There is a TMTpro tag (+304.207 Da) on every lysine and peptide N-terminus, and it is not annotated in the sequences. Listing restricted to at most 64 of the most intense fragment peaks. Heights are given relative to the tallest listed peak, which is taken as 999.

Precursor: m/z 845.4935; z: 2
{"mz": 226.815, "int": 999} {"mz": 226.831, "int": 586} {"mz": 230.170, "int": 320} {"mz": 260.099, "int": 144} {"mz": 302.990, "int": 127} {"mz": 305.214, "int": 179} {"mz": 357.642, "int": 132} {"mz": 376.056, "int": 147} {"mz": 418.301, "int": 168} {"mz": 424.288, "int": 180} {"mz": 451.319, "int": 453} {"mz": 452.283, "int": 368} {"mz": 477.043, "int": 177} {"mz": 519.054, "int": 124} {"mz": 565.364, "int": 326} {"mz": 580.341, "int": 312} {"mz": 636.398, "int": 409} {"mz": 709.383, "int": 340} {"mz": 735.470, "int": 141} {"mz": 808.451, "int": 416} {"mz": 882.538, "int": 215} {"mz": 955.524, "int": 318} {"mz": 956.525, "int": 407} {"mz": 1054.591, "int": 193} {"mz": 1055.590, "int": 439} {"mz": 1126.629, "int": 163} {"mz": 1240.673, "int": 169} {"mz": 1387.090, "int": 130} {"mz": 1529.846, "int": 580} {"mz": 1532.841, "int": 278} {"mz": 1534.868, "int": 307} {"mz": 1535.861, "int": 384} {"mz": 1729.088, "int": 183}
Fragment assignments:
451.319  y1 +K
565.364  y2 +N
636.398  y3 +A
735.470  y4 +V
882.538  y5 +F
452.283  b1 +F
580.341  b3 +GA
709.383  b4 +E
808.451  b5 +V
955.524  b6 +F
1054.591  b7 +V
424.288  a1
305.214  intact tag
Possible identities: {"FGAEVFVANK": "99%"}
Monoisotopic mass: 1688.9747 Da
Error: -1.3 ppm
Backbone bonds with an ion: 8 of 9
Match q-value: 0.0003
Protein's organism: Bdellovibrio bacteriovorus
Order not fixed by the main ion series: G2-A3

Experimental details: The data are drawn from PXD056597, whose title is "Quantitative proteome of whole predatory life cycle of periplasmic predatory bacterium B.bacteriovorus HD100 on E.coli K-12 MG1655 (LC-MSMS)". Species sampled: Bdellovibrio bacteriovorus HD100. The proteins were cleaved with trypsin. Acquired on Orbitrap Fusion Lumos.